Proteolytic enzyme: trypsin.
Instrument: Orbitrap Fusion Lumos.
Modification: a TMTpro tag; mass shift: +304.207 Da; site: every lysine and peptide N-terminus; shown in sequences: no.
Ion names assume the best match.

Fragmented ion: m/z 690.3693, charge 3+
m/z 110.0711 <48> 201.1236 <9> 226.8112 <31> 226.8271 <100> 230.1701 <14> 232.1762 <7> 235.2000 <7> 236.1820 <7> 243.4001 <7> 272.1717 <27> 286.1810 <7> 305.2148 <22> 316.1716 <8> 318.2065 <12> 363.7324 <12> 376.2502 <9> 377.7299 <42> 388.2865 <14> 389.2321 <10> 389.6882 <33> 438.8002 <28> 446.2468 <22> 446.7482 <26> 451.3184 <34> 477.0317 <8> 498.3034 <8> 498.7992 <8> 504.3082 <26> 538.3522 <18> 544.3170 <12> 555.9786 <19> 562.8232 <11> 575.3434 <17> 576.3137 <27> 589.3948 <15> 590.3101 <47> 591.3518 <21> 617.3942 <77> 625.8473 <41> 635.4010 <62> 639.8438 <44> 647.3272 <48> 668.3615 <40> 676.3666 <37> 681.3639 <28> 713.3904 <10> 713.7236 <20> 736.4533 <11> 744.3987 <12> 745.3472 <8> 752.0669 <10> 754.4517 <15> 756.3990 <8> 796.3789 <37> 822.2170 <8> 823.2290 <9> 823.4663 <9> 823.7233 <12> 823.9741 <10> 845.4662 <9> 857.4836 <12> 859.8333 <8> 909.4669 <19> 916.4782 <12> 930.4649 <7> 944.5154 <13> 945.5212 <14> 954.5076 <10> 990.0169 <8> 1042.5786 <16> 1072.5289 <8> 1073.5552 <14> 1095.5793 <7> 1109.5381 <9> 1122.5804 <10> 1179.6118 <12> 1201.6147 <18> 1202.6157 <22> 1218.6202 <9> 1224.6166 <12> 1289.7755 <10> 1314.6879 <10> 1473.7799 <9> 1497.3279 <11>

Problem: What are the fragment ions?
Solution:
* 305.2148 = whole tag
* 318.2065 = y3 2+
* 451.3184 = y1
* 538.3522 = y2
* 617.3942 = y3-H2O
* 635.4010 = y3
* 736.4533 = y4
* 796.3789 = b5
* 845.4662 = b6-CH4SO
* 909.4669 = b6
* 1072.5289 = b7
* 1122.5804 = b8-CH4SO

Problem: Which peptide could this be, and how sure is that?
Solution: EGGTM[+15.9949]IYNFTPSK (secure, 98%)

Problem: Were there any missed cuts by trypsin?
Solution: Zero missed sites.

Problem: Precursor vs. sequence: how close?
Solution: The m/z calculates to 690.3672, so the error is +3.1 ppm.

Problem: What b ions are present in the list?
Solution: b5, b6 and b7.